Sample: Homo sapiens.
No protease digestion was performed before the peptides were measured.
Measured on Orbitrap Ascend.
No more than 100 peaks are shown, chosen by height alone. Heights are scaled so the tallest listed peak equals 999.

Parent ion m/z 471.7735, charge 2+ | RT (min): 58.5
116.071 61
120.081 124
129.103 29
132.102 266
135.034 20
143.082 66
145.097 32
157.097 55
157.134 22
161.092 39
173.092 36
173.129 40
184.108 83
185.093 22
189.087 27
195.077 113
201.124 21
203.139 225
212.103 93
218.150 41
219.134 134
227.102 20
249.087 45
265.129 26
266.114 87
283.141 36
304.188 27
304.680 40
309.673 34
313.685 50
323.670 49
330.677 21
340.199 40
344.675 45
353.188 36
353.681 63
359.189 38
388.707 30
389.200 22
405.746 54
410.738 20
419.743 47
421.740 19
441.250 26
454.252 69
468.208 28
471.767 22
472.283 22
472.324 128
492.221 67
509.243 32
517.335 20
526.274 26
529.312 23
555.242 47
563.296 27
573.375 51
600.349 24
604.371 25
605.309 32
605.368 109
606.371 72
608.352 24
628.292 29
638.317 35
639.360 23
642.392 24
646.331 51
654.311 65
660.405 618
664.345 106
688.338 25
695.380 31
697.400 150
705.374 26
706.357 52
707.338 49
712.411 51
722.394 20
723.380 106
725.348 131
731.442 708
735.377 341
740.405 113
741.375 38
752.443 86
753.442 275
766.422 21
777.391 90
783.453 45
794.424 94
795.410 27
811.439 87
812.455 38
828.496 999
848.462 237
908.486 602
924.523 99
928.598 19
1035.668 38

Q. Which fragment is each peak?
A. y1 132.10 | int. TA-CO 145.10 | int. TA 173.09 | a2 184.11 | b2-NH3 195.08 | y2 203.14 | b2 212.10 | b3-H2O 265.13 | b3-NH3 266.11 | b3 283.14 | y3 304.19 | y8-H2O²⁺ 405.75 | b5-NH3 509.24 | b5 526.27 | y5 573.38 | b6 639.36 | y6-H2O 642.39 | y6 660.41 | a7 712.41 | b7-H2O 722.39 | b7-NH3 723.38 | y7 731.44 | b7 740.41 | a8 783.45 | b8-NH3 794.42 | b8 811.44 | y8 828.50

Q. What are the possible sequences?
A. NPASRLTAL
Assignment confidence: almost certain

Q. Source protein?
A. Bone morphogenetic protein receptor type-1A (BMPR1A, P36894), residues 507 to 515; it is shared, with other genes numbering 1.

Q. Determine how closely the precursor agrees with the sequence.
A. Compared with the calculated m/z (471.7720), the error amounts to +3.2 ppm.